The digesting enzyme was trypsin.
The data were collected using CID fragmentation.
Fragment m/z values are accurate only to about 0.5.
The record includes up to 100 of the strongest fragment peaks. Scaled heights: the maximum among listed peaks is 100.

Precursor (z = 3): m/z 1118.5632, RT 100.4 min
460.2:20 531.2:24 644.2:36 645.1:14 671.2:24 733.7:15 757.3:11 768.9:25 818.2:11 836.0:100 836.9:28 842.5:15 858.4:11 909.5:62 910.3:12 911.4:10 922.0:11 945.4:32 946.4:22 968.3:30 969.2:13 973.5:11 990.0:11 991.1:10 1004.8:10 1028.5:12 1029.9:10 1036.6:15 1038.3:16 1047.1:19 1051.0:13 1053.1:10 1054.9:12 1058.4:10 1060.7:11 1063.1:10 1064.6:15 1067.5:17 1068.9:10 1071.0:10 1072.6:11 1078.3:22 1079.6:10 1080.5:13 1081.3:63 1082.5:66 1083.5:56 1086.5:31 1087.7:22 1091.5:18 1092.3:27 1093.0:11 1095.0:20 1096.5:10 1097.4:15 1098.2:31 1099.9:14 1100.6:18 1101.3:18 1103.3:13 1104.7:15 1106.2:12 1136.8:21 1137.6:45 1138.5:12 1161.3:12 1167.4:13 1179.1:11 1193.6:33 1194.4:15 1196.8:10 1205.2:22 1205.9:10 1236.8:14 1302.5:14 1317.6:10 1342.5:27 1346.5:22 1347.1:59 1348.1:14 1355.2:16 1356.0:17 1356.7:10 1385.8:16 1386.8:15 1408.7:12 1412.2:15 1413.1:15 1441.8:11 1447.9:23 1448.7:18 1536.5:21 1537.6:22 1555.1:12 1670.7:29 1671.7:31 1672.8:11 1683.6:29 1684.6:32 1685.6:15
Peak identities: 460.2 is y4, 531.2 is y5, 644.2 is y6, 757.3 is y7, 858.4 is y8, 945.4 is y9, 1058.4 is y10, 1302.5 is y12, 1670.7 is y16, 836.0 is y16^2, 909.5 is y17^2, 973.5 is y19^2, 1038.3 is y20^2, 1193.6 is y23^2, 1385.8 is y27^2, 671.2 is b7, 968.3 is b10, 1081.3 is b11, 1536.5 is b16, 768.9 is b16^2, 1683.6 is b17, 842.5 is b17^2, 1205.2 is b24^2, 1412.2 is b28^2 or y28-H2O^2, 645.1 is y6+i, 946.4 is y9+i, 969.2 is b10+i, 1537.6 is b16+i, 1671.7 is y16+i, 1684.6 is b17+i
Sequences that fit:
  [Carbamidomethyl]-SPLSAASPAELPTEGAFPDGVEDISTLLADVAR | about even